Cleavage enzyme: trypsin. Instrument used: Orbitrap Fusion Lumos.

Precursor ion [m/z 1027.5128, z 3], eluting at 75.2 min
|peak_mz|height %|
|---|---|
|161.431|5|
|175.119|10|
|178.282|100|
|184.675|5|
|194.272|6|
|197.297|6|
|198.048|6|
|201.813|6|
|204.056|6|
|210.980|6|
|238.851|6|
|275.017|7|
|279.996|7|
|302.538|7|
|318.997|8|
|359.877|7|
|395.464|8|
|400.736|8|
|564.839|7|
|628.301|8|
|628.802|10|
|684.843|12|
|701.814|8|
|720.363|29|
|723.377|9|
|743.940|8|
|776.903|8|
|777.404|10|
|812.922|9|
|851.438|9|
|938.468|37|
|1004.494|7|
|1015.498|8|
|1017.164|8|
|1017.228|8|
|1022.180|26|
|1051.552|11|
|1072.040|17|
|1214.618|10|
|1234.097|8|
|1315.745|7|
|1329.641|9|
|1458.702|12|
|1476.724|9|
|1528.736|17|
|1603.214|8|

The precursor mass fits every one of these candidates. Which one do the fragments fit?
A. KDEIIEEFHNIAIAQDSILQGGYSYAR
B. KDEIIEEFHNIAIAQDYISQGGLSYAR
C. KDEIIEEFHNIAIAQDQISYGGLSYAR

Chosen: B (KDEIIEEFHNIAIAQDYISQGGLSYAR).

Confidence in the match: 99%
Fragment ions: 938.468 [y9+], 720.363 [b12++], 1072.040 [b18++], 1528.736 [y14+], 684.843 [b11++], 1051.552 [y10+], 777.404 [b13++ isotope], 1214.618 [y11+], 628.802 [b10++ isotope], 175.119 [y1+], 1329.641 [y12+], 723.377 [y7+], 851.438 [y8+], 1476.724 [y26++], 776.903 [b13++], 628.301 [b10++], 1015.498 [b17++], 1004.494 [b8+]